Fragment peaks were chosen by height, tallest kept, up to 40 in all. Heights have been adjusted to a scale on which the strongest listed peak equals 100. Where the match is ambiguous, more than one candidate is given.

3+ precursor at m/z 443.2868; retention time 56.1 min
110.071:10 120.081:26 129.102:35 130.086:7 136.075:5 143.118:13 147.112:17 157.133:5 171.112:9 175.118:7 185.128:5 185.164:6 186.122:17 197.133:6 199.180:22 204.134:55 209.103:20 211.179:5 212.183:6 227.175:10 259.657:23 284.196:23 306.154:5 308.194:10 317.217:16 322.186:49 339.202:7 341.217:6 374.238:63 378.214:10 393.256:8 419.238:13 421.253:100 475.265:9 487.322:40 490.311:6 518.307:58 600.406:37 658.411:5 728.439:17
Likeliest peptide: AHLVPPILIGLGK (confidence 99%)
Mods: none
Formula: C64H110N16O14
Theoretical neutral mass: 1326.8387 Da
Precursor mass error: -0.1 ppm
Intensity explained: 85%
Bond coverage: 10 of 12
Protein's organism: Phaeodactylum tricornutum
Explained peaks: y1 147.112, y2 204.134, y3 317.217, y4 374.238, y5 487.322, y6 600.406, b2 209.103, b3 322.186, b4 421.253, b5 518.307, b5^2+ 259.657, b7 728.439, y1-18 129.102, y1-17 130.086, y2-18 186.122, a4 393.256, a5 490.311, internal IG-28 143.118, internal IG 171.112, internal IL-28 199.180, internal IL 227.175, internal LIG 284.196, internal PPI 308.194, internal IGLG 341.217, immonium H 110.071

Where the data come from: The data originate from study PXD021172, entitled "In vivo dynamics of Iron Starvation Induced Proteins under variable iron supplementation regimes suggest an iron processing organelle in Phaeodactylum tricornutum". Organism: Phaeodactylum tricornutum. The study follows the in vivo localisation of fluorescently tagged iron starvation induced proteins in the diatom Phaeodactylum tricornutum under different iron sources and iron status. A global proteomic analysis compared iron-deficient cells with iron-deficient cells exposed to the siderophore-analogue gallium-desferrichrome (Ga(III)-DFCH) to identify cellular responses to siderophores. Conditions of this sample: material: cells. Cleavage enzyme: trypsin. Instrument used: Q Exactive Plus.